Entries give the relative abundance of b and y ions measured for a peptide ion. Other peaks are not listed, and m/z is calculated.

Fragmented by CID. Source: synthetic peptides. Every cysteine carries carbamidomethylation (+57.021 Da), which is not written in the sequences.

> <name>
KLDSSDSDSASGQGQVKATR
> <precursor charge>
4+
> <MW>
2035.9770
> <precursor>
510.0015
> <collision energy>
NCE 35
344.525	238 <y10(3+)>
347.204	71 <y3>
357.213	48 <b3>
367.172	48 <b7(2+)>
368.204	71 <y11(3+)>
380.227	143 <y7(2+)>
397.214	143 <y12(3+)>
424.685	119 <b8(2+)>
435.557	119 <y13(3+)>
444.245	143 <b4>
464.567	24 <y14(3+)>
468.201	309 <b9(2+)>
472.767	999 <y9(2+)>
475.299	95 <y4>
503.720	71 <b10(2+)>
516.283	809 <y10(2+)>
547.236	214 <b11(2+)>
551.802	238 <y11(2+)>
574.367	71 <y5>
575.747	48 <b12(2+)>
595.318	238 <y12(2+)>
636.968	48 <y19(3+)>
639.776	71 <b13(2+)>
646.304	119 <b6>
652.831	48 <y13(2+)>
733.336	48 <b7>
759.447	71 <y7>
848.363	119 <b8>
935.395	48 <b9>
1006.432	48 <b10>
$$$$

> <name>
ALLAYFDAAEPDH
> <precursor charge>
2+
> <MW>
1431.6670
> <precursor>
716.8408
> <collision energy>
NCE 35
271.104	24 <y2>
298.213	122 <b3>
368.156	585 <y3>
369.250	231 <b4>
497.199	560 <y4>
532.313	268 <b5>
568.236	280 <y5>
624.780	244 <y11(2+)>
639.273	171 <y6>
679.381	292 <b6>
681.322	158 <y12(2+)>
754.300	305 <y7>
794.408	122 <b7>
865.445	219 <b8>
901.369	658 <y8>
936.483	840 <b9>
1064.432	475 <y9>
1065.525	999 <b10>
1135.469	305 <y10>
1248.553	61 <y11>
1277.605	24 <b12>
$$$$

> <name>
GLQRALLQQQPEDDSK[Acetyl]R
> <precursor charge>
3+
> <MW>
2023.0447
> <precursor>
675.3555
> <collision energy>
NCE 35
376.742	10 <b7(2+)>
432.257	40 <y3>
440.772	50 <b8(2+)>
444.707	480 <y7(2+)>
455.272	20 <b4>
504.801	140 <b9(2+)>
508.736	40 <y8(2+)>
526.310	20 <b5>
547.283	50 <y4>
568.830	999 <b10(2+)>
572.765	70 <y9(2+)>
617.357	60 <b11(2+)>
636.794	130 <y10(2+)>
639.394	180 <b6>
662.310	70 <y5>
693.336	100 <y11(2+)>
739.392	40 <b13(2+)>
749.878	20 <y12(2+)>
752.478	230 <b7>
785.397	20 <y13(2+)>
791.353	30 <y6>
796.905	30 <b14(2+)>
840.421	10 <b15(2+)>
863.448	20 <y14(2+)>
880.536	140 <b8>
888.406	939 <y7>
925.474	30 <b16(2+)>
927.477	20 <y15(2+)>
1008.595	60 <b9>
1016.464	60 <y8>
1136.653	220 <b10>
1144.523	30 <y9>
$$$$

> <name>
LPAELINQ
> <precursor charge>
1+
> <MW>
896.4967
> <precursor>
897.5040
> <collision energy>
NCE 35
261.119	20 <y2>
374.203	20 <y3>
411.224	480 <b4>
487.287	60 <y4>
524.308	849 <b5>
616.330	50 <y5>
637.392	999 <b6>
687.367	30 <y6>
751.435	709 <b7>
784.420	130 <y7>
$$$$

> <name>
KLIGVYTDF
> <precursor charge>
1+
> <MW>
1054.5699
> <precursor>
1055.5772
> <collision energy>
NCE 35
355.270	40 <b3>
382.161	10 <y3>
412.292	20 <b4>
511.360	370 <b5>
545.224	60 <y4>
644.293	20 <y5>
674.424	410 <b6>
701.314	30 <y6>
775.471	310 <b7>
814.398	130 <y7>
890.498	999 <b8>
927.482	110 <y8>
$$$$

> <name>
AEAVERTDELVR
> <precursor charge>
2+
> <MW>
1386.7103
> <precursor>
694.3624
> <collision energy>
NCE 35
201.087	20 <b2>
272.124	40 <b3>
274.187	20 <y2>
387.271	170 <y3>
436.709	20 <b8(2+)>
444.749	260 <y7(2+)>
500.235	10 <b5>
501.230	30 <b9(2+)>
509.270	10 <y8(2+)>
516.314	599 <y4>
557.772	20 <b10(2+)>
558.804	20 <y9(2+)>
594.323	999 <y10(2+)>
631.341	80 <y5>
656.336	50 <b6>
658.844	60 <y11(2+)>
732.389	100 <y6>
757.384	50 <b7>
872.411	689 <b8>
1001.453	240 <b9>
1114.537	130 <b10>
1213.606	220 <b11>
$$$$

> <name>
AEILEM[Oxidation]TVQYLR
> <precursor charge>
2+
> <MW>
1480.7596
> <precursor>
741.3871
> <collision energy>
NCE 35
288.203	187 <y2>
314.171	187 <b3>
427.255	187 <b4>
451.266	812 <y3>
528.263	62 <y8(2+)>
556.298	125 <b5>
579.325	874 <y4>
584.805	125 <y9(2+)>
641.347	999 <y10(2+)>
678.393	250 <y5>
703.333	187 <b6>
705.869	187 <y11(2+)>
779.441	312 <y6>
804.381	187 <b7>
903.449	375 <b8>
926.476	437 <y7>
1031.508	437 <b9>
1055.519	624 <y8>
1168.603	312 <y9>
1194.571	312 <b10>
1307.655	562 <b11>
$$$$

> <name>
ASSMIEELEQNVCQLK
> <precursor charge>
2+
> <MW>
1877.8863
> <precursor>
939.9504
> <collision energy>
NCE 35
377.149	30 <b4>
388.255	150 <y3>
490.233	70 <b5>
509.753	20 <y8(2+)>
548.286	919 <y4>
566.295	20 <y9(2+)>
619.276	60 <b6>
630.816	30 <y10(2+)>
647.354	280 <y5>
695.338	50 <y11(2+)>
748.318	200 <b7>
751.880	90 <y12(2+)>
761.397	729 <y6>
817.400	80 <y13(2+)>
861.402	380 <b8>
889.456	709 <y7>
904.432	60 <y15(2+)>
990.445	340 <b9>
1018.499	789 <y8>
1118.503	300 <b10>
1131.583	370 <y9>
1232.546	250 <b11>
1260.625	340 <y10>
1331.615	999 <b12>
1389.668	400 <y11>
1491.645	240 <b13>
1502.752	90 <y12>
1619.704	240 <b14>
1732.788	440 <b15>
$$$$

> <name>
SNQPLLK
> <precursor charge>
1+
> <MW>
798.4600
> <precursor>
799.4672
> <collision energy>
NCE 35
260.197	50 <y2>
330.141	70 <b3>
373.281	20 <y3>
427.194	40 <b4>
470.334	999 <y4>
540.278	190 <b5>
598.392	40 <y5>
653.362	410 <b6>
712.435	10 <y6>
$$$$